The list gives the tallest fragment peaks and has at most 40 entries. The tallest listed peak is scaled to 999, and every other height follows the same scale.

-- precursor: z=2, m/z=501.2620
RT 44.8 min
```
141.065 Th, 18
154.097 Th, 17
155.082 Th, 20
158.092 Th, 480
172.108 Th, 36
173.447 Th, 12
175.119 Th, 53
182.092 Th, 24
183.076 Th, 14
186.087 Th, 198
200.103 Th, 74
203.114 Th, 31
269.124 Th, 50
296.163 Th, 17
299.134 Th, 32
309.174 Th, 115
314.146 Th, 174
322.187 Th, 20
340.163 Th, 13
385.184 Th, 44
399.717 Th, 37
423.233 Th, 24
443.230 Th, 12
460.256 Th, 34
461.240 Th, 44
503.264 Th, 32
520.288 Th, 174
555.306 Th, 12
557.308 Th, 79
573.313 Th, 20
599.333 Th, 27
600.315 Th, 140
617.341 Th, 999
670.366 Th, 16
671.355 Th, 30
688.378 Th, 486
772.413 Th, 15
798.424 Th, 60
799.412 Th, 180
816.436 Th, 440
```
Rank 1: [Carbamidomethyl]-GAQAPPTFR - 0.70
Neutral mass: 1000.509 Da
Peak assignments: y1 +R (175.119), y2 +F (322.187), y3 +T (423.233), y4 +P (520.288), y5 +P (617.341), y5++ (309.174), y6 +A (688.378), y7 +Q (816.436), b2 +[Carbamidomethyl]-GA (186.087), b3 +Q (314.146), b4 +A (385.184), y4-NH3 (503.264), y5-H2O (599.333), y5-NH3 (600.315), y6-H2O (670.366), y6-NH3 (671.355), y7-H2O (798.424), y7-NH3 (799.412), y7-H2O++ (399.717), a2 (158.092), int AQ-CO (172.108), int AQ (200.103), int PPTF (443.230)

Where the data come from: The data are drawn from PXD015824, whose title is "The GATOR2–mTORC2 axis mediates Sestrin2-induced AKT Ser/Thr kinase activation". The sample was taken from Homo sapiens. Conditions of this sample: strain: HepG2; material: cell lysate; extract: anti-Flag pull-down; time: 24 h after adenovirus. Peptides were generated by digestion with trypsin. The fragmentation method was HCD, and the measurements were made on Orbitrap Fusion.